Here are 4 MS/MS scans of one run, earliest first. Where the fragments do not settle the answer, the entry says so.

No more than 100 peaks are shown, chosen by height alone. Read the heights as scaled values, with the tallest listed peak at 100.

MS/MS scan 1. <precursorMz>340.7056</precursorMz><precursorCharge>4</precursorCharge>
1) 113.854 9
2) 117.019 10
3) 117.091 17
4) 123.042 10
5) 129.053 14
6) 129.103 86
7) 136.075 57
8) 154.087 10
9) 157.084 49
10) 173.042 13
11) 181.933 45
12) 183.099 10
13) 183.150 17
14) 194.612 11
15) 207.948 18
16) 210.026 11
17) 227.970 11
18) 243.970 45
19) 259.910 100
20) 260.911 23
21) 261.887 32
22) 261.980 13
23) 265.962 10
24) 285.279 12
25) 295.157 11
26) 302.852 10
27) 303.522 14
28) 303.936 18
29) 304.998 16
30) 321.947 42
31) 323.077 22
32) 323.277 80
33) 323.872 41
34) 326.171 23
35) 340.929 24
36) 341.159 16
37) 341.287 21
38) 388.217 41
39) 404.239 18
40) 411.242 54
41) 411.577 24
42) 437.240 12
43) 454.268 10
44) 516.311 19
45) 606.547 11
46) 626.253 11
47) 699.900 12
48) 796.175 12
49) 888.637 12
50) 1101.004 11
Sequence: KPLDVYKKPSGK
Confidence: probable, 90%
Other possibilities: nothing close
Elemental formula: C63H106N16O17; Precursor mass error: +0.8 ppm; Backbone bonds with an ion: 5 of 11; Measured neutral mass: 1358.793 Da
Interpreted peaks:
129.103 y1-18
136.075 Imm-Y
194.612 y4^2
302.852 y8^3
326.171 internal PLD
388.217 y4
404.239 y7^2
411.242 y11^3
411.577 y11^3+i
437.240 b4-17
454.268 b4
516.311 y5

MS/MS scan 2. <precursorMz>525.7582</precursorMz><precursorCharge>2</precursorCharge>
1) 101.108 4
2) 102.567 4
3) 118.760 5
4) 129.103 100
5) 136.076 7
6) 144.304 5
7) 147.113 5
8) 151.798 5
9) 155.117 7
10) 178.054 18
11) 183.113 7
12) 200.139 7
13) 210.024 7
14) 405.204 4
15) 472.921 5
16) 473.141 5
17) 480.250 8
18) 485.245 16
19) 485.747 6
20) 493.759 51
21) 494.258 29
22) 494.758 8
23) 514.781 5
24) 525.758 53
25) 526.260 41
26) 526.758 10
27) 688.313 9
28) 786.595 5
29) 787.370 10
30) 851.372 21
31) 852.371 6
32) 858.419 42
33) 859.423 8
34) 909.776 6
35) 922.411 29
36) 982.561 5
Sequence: KAMGYHSEK
Confidence: probable, 90%
Other possibilities: nothing close
Elemental formula: C45H71N13O14S; Precursor mass error: +5.2 ppm; Backbone bonds with an ion: 3 of 8; Source protein: Gene model 732, (NCBI) (Wmp, Q3V0P9); Measured neutral mass: 1049.502 Da
Interpreted peaks:
101.108 a1
129.103 y1-18
136.076 Imm-Y
147.113 y1
183.113 b2-17
200.139 b2
525.758 parent^2
526.260 parent^2+i
526.758 parent^2+2i
851.372 y7
852.371 y7+i
922.411 y8

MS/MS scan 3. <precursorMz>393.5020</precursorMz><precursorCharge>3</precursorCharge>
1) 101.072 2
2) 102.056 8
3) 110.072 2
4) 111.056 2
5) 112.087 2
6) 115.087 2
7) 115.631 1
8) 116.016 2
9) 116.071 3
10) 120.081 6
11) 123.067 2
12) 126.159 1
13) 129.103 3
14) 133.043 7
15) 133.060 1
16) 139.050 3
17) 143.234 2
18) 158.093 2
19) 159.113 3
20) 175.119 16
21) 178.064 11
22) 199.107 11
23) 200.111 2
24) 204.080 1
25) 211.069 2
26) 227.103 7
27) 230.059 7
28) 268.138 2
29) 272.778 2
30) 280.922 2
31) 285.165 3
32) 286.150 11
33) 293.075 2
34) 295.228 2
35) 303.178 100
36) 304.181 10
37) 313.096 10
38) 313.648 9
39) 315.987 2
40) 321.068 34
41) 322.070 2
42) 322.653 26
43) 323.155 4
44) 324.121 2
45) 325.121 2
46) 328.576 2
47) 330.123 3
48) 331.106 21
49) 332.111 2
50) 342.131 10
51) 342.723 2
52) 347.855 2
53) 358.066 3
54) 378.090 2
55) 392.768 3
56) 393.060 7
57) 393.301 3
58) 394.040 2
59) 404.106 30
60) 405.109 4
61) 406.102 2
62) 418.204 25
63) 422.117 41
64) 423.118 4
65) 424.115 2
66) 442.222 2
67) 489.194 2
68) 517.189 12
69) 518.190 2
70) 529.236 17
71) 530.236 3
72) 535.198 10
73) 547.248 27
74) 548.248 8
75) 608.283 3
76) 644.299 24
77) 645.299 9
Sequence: C(cam)C(cam)TLPEDQR
Confidence: confident, 99%
Other possibilities: nothing close
Elemental formula: C45H75N15O18S2; Precursor mass error: -1.2 ppm; Backbone bonds with an ion: 7 of 8; Source protein: Albumin (Alb, P07724); Measured neutral mass: 1177.484 Da
Interpreted peaks:
101.072 Imm-Q
102.056 Imm-E
112.087 Imm-R-17
133.043 a1
158.093 y1-17
175.119 y1
199.107 internal PE-28
200.111 internal PE-28+i
227.103 internal PE
285.165 y2-18
286.150 y2-17
293.075 a2
303.178 y2
304.181 y2+i
313.648 y5-18^2
321.068 b2
322.070 b2+i
322.653 y5^2
323.155 y5^2+i
324.121 internal PED-18
342.131 internal PED
404.106 b3-18
405.109 b3-18+i
418.204 y3
422.117 b3
423.118 b3+i
517.189 b4-18
518.190 b4-18+i
529.236 y4-18
530.236 y4-18+i
535.198 b4
547.248 y4
548.248 y4+i
644.299 y5
645.299 y5+i

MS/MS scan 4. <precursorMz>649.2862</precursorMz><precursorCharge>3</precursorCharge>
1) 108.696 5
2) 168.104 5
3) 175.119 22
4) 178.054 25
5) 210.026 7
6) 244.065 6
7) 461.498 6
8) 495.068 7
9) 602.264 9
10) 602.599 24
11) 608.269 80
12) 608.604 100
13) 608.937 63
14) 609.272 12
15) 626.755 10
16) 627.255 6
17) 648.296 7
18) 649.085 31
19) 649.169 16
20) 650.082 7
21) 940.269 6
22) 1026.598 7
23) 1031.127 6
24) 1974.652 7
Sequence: no peptide assigned
Measured neutral mass: 1944.837 Da

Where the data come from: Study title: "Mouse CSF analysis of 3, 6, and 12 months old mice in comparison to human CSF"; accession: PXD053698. Species listed for the study: Homo sapiens and Mus musculus. The study develops an improved cisterna magna sampling method that yields larger volumes of blood-free cerebrospinal fluid from individual mice. Mouse CSF from wild-type mice at 3, 6 and 12 months, including repeated sampling of the same mice, was profiled by label-free proteomics and compared with human CSF from subjects without neurological disease. Recorded for this sample: material: cerebrospinal fluid. Protein digestion was performed with trypsin. How were the spectra acquired? On Q Exactive, using HCD.